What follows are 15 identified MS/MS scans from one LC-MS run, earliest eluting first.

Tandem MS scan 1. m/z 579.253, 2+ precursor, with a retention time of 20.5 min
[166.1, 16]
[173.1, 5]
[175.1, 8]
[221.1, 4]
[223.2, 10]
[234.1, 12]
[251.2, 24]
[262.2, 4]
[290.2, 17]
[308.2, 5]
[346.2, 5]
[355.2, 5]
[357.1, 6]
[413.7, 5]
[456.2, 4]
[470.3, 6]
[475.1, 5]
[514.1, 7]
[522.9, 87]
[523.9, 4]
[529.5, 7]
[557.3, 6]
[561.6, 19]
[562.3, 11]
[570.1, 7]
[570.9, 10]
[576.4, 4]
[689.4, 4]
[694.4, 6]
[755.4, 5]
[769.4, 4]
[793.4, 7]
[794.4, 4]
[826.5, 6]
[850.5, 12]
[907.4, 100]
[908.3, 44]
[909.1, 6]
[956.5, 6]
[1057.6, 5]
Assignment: IHGGMEQDDR
Assignment confidence: high
Peak labels: y8 907.4 | y9^2 522.9 | y8 M+1 908.3 | b2 251.2 | y2 or b3-H2O 290.2 | b2-NH3 234.1 | y7 850.5 | a2 223.2 | y1 175.1 | y6 793.4 | b3 308.2 | y6 M+1 794.4

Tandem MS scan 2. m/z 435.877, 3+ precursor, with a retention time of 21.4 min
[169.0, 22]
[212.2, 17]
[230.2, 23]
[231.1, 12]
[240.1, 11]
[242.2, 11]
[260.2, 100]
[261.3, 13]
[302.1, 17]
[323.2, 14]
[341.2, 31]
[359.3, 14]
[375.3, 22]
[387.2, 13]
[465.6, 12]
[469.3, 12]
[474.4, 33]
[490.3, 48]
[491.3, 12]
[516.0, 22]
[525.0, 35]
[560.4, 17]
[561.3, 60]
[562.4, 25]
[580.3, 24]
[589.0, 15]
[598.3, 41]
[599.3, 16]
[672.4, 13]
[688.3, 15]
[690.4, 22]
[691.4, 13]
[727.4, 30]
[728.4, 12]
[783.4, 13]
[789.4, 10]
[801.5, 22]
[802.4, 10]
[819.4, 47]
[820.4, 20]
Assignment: EGATKEEADDIK
Assignment confidence: high
Peak labels: y2 260.2 | y5 561.3 | y4 490.3 | y7 819.4 | b6-H2O 598.3 | y9^2 525.0 | y8^2 474.4 | b4-H2O 341.2 | b7-H2O 727.4 | y5 M+1 562.4 | a3 230.2 | y6 690.4 | b2-H2O 169.0 | y3 375.3 | y7 M+1 820.4 | y10^2 560.4 | b6-H2O M+1 599.3 | y11^2 589.0 | b4 359.3 | y6-H2O 672.4 | y4 M+1 491.3 | b5-H2O 469.3 | b7-H2O M+1 728.4 | b3-H2O 240.1

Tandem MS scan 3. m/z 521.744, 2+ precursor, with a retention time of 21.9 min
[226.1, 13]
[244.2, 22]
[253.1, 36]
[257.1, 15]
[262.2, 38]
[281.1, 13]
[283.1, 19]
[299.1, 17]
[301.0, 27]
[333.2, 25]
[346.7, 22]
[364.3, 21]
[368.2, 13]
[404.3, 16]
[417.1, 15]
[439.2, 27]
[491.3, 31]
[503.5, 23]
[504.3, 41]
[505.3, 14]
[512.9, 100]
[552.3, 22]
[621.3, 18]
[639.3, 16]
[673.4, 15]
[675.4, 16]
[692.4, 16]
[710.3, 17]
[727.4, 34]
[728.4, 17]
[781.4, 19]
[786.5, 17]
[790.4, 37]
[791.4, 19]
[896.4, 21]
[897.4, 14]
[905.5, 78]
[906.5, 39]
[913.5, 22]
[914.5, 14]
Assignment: HDDALSAADK
Assignment confidence: high
Peak labels: p-H2O^2 512.9 | y9 905.5 | y9 M+1 906.5 | y2 262.2 | y8 790.4 | b2 253.1 | y5 491.3 | b4 439.2 | y3 333.2 | y2-H2O 244.2 | b5 552.3 | b9 896.4 | y8 M+1 791.4 | b8 781.4 | b6-H2O 621.3 | b7 710.3 | y7 675.4 | b7-H2O 692.4 | y4 404.3 | b6 639.3 | b9 M+1 897.4 | b3 368.2

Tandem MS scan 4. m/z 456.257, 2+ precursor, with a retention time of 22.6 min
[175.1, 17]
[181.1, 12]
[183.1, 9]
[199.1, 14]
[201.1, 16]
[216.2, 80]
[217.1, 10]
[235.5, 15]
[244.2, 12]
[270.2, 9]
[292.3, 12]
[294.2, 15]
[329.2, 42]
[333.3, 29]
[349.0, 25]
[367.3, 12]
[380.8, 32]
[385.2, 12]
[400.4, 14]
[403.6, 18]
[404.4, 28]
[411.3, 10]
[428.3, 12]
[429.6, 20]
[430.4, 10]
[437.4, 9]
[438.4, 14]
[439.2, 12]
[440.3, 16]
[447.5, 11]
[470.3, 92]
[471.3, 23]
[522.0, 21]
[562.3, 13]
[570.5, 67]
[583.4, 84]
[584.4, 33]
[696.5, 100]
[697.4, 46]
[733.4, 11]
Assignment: SQLLHSAR
Assignment confidence: high
Peak labels: y6 696.5 | y4 470.3 | y5 583.4 | b2 216.2 | y6 M+1 697.4 | b3 329.2 | y5 M+1 584.4 | y3 333.3 | y6^2 349.0 | y4 M+1 471.3 | y1 175.1 | b2-NH3 199.1 | b5-NH3 562.3 | y5^2 292.3 | p-H2O^2 447.5

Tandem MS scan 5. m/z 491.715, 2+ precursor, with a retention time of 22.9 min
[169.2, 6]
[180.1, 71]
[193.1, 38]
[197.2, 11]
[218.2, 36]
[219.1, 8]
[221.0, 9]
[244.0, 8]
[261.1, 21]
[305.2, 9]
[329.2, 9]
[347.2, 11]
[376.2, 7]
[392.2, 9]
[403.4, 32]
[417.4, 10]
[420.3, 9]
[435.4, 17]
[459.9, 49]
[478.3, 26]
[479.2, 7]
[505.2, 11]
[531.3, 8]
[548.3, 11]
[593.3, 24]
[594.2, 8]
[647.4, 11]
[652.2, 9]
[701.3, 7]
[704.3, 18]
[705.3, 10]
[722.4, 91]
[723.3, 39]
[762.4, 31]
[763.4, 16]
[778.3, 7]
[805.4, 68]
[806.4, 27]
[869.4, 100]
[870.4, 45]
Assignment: IM[Oxidation]EDMEAK
Assignment confidence: high
Peak labels: y7 869.4 | y6 722.4 | y7 M+1 870.4 | y6 M+1 723.3 | y2 218.2 | y4 478.3 | y5 593.3 | b2 261.1 | y6-H2O 704.3 | y7^2 435.4 | b4 505.2 | y3 347.2 | y3-H2O 329.2 | y5 M+1 594.2 | y4 M+1 479.2

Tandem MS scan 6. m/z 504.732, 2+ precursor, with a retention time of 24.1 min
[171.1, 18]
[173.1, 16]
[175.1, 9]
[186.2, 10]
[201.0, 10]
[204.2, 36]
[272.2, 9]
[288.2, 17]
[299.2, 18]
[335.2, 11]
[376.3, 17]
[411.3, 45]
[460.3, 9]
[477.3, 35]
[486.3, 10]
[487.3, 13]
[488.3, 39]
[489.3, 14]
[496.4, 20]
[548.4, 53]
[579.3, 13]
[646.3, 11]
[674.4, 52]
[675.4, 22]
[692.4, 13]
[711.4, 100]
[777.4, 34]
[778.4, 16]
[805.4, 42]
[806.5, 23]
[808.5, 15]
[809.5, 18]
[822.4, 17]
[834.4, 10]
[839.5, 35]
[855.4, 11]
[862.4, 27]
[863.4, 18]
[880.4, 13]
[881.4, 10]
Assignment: RDSEWMGK
Assignment confidence: high
Peak labels: b5 674.4 | b6 805.4 | b4 488.3 | y2 204.2 | b7 862.4 | b6 M+1 806.5 | b5 M+1 675.4 | b7 M+1 863.4 | b4 M+1 489.3 | a5 646.3 | y3 335.2 | y2-H2O 186.2 | a7 or y7-H2O 834.4 | b2 272.2 | a4 460.3

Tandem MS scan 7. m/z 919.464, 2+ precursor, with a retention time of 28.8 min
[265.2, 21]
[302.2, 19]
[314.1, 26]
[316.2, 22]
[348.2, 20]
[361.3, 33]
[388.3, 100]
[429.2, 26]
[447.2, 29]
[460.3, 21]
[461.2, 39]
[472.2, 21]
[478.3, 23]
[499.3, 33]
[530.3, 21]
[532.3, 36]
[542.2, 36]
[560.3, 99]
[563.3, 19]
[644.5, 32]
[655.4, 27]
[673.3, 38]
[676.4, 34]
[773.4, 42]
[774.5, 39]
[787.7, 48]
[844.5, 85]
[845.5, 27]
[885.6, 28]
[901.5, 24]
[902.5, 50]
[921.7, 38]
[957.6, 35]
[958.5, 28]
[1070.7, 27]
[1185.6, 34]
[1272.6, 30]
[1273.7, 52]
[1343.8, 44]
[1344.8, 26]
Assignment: YTTEASDLLAEKQPGSK
Assignment confidence: high
Peak labels: y4 388.3 | y8 844.5 | y15^2 787.7 | y13 1343.8 | y7 773.4 | y9 957.6 | y11 1185.6 | y5-NH3 499.3 | y6 644.5 | y12 1272.6 | y9 M+1 958.5 | y10 1070.7 | y8 M+1 845.5 | y13 M+1 1344.8 | b4-NH3 478.3 | b2 265.2 | b3-H2O 348.2

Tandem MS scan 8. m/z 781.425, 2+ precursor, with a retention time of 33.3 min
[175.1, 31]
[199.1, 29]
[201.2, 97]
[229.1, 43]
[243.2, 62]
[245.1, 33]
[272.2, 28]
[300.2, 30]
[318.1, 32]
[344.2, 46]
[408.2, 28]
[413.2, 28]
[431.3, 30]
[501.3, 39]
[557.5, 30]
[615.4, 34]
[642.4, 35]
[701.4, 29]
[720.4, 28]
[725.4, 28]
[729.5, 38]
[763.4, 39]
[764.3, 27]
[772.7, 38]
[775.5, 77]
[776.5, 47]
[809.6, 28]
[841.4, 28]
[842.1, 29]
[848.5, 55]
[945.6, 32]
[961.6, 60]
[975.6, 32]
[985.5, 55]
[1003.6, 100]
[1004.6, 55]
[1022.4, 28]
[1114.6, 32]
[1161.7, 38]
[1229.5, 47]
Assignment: AVTESLIQTETLTR
Assignment confidence: fairly high
Peak labels: y8 961.6 | y7 848.5 | y10 1161.7 | p-H2O^2 772.7 | y1 175.1 | b3 272.2 | y6 720.4

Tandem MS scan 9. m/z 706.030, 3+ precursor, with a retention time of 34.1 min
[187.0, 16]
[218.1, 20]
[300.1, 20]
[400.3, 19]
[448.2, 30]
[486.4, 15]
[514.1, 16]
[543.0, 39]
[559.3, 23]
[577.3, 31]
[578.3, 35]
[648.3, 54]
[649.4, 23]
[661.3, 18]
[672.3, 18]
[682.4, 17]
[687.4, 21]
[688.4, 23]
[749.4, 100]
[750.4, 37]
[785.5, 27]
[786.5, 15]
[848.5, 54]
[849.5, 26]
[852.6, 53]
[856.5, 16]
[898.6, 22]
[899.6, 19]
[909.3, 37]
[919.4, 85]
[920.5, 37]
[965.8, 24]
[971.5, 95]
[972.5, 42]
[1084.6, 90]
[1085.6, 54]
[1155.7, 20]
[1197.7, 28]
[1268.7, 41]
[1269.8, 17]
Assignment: GEILTGREDILAVTAEDDAK
Assignment confidence: high
Peak labels: y7 749.4 | b9 971.5 | b10 1084.6 | y9 919.4 | y6 648.3 | y8 848.5 | b10 M+1 1085.6 | y16^2 852.6 | b9 M+1 972.5 | b12 1268.7 | b10^2 543.0 | y17^2 909.3 | y9 M+1 920.5 | y7 M+1 750.4 | y5 577.3 | y4 448.2 | b11 1197.7 | y8 M+1 849.5 | y18^2 965.8 | y6 M+1 649.4 | y5-H2O 559.3 | b3 300.1 | y2 218.1 | b12 M+1 1269.8 | b8 856.5 | b2 187.0 | b9^2 486.4

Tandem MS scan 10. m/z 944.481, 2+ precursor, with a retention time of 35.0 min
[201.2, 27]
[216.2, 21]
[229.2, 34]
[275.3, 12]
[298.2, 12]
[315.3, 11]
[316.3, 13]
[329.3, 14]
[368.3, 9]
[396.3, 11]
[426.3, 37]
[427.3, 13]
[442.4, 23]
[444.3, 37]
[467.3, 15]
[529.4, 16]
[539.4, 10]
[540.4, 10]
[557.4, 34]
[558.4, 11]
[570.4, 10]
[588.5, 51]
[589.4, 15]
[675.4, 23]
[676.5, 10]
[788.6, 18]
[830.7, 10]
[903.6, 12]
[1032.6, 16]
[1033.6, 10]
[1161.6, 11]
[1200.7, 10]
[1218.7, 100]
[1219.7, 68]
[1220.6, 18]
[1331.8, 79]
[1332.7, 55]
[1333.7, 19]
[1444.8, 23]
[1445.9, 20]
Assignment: DLSQIIGEEDLSPTDKK
Assignment confidence: high
Peak labels: y11 1218.7 | y12 1331.8 | y11 M+1 1219.7 | y12 M+1 1332.7 | y5 588.5 | b4-H2O 426.3 | b4 444.3 | b2 229.2 | b5 557.4 | a2 201.2 | y13 1444.8 | y6 675.4 | y13 M+1 1445.9 | y7 788.6 | a5 529.4 | y9 1032.6 | y5 M+1 589.4 | b3 316.3 | b3-H2O 298.2 | y2 275.3 | y8 903.6 | y10 1161.6 | b5 M+1 558.4 | y6 M+1 676.5 | y15^2 830.7 | b5-H2O 539.4 | y11-H2O 1200.7 | y5-H2O 570.4 | y9 M+1 1033.6

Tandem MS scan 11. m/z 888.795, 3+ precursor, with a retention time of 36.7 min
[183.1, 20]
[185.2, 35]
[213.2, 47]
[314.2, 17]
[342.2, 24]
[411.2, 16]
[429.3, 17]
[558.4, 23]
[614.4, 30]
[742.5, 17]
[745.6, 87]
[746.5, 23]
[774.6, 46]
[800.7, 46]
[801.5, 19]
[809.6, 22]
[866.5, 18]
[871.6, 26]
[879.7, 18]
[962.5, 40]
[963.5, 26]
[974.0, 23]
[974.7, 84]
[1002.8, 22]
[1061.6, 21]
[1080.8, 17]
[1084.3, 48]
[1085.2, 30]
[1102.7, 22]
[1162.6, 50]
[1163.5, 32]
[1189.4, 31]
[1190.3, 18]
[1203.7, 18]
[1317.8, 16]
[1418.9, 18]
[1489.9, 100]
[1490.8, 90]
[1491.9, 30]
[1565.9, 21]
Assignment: VLEYNVSELQPMVTVGYKPDQVR
Assignment confidence: high
Peak labels: y13 1489.9 | y13 M+1 1490.8 | y13^2 745.6 | y10 1162.6 | b2 213.2 | y8 962.5 | a2 185.2 | y10 M+1 1163.5 | y5 614.4 | b16-H2O^2 871.6 | y8 M+1 963.5 | b3 342.2 | y17^2 974.0 | y14^2 809.6 | y9 1061.6 | y19^2 1080.8 | y6 742.5 | a3 314.2

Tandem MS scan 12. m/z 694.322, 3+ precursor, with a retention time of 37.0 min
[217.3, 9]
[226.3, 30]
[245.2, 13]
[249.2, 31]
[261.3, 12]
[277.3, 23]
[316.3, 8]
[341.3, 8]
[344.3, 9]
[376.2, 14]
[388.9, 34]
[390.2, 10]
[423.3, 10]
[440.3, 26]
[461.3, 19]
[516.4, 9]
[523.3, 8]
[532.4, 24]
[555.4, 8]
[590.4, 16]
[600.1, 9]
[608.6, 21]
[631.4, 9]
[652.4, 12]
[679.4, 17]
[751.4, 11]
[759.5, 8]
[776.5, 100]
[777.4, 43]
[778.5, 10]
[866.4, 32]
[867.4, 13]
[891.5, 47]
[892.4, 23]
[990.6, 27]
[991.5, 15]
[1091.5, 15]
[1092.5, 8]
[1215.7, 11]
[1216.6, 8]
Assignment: LYMDEVDPQVDPFAAENK
Assignment confidence: high
Peak labels: y7 776.5 | y8 891.5 | y7 M+1 777.4 | y7^2 388.9 | b7 866.4 | a2 249.2 | y9 990.6 | y5 532.4 | b2 277.3 | y8 M+1 892.4 | y11^2 608.6 | y4 461.3 | y6 679.4 | y9 M+1 991.5 | b9 1091.5 | b6^2 376.2 | b7 M+1 867.4 | b5 652.4 | y2 261.3 | b6 751.4 | y11 1215.7 | y3 390.2 | b9 M+1 1092.5 | b4 523.3 | y7-NH3 759.5 | y11 M+1 1216.6

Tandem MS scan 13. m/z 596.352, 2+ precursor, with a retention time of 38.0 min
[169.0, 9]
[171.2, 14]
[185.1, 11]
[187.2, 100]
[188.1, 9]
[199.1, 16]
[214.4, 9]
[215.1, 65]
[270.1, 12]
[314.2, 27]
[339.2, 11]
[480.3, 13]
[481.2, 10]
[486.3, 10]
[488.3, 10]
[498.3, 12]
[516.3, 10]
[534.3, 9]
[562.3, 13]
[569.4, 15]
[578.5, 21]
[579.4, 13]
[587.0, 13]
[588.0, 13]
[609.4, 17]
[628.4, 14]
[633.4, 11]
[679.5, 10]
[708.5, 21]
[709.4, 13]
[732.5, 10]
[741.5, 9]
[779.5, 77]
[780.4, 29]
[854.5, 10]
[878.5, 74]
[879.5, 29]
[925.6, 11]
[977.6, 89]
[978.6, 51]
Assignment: TIVVAVESFVK
Assignment confidence: high
Peak labels: a2 187.2 | y9 977.6 | y7 779.5 | y8 878.5 | b2 215.1 | y9 M+1 978.6 | y7 M+1 780.4 | y8 M+1 879.5 | b3 314.2 | y6 708.5 | y5 609.4 | y4 480.3 | y6 M+1 709.4

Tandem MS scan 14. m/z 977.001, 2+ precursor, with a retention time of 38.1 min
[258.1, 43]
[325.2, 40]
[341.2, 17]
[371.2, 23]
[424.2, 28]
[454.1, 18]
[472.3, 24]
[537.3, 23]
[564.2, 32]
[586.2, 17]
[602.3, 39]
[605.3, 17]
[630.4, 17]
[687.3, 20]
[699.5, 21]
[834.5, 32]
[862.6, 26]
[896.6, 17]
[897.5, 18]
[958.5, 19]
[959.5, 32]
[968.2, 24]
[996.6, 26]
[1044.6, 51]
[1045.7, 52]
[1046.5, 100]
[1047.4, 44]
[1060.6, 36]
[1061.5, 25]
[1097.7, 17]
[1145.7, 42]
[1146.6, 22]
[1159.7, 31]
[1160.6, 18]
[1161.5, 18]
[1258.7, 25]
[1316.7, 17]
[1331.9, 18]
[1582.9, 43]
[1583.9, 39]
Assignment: QEIPVQVLPDFGPAEGEK
Assignment confidence: fairly high
Peak labels: y10 1046.5 | y10 M+1 1047.4 | b2 258.1 | y15 1582.9 | y15 M+1 1583.9 | y8 834.5 | y11 1159.7 | y12 1258.7 | p-H2O^2 968.2 | b3 371.2 | y7 687.3 | y11 M+1 1160.6 | y6 630.4

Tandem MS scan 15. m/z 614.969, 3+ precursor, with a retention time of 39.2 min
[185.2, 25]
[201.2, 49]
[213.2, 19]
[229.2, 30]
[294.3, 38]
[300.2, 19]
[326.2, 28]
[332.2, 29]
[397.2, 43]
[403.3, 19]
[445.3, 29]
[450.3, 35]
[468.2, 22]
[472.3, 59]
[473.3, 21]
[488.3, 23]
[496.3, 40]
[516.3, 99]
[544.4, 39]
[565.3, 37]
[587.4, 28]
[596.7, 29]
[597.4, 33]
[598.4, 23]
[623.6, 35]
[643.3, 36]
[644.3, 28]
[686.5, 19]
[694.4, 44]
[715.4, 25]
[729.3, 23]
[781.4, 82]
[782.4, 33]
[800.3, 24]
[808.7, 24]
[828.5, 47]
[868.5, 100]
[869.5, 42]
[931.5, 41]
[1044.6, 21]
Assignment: VPDLAFAGGFSSEDGVFK
Assignment confidence: high
Peak labels: y8 868.5 | y7 781.4 | b9 828.5 | y6 694.4 | y8 M+1 869.5 | b5 496.3 | y2 294.3 | y5 565.3 | b6 643.3 | y4 450.3 | y7 M+1 782.4 | b10^2 488.3 | b11-H2O 1044.6 | b4^2 213.2 | a7 686.5

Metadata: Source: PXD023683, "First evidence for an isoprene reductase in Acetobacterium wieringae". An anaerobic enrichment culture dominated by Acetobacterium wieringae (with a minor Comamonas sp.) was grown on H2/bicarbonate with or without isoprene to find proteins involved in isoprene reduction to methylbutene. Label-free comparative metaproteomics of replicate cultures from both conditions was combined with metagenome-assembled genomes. Conditions of this sample: organism: enrichment culture (Acetobacterium wieringae and Comamonas sp.); material: cells; medium: H2/bicarbonate minimal medium; treatment: no isoprene; time: 10 days. Protein cleavage by trypsin. The mass spectrometer used was Orbitrap Fusion Lumos, with HCD as the fragmentation method. Low-resolution MS/MS; allow 0.5 m/z on fragment masses.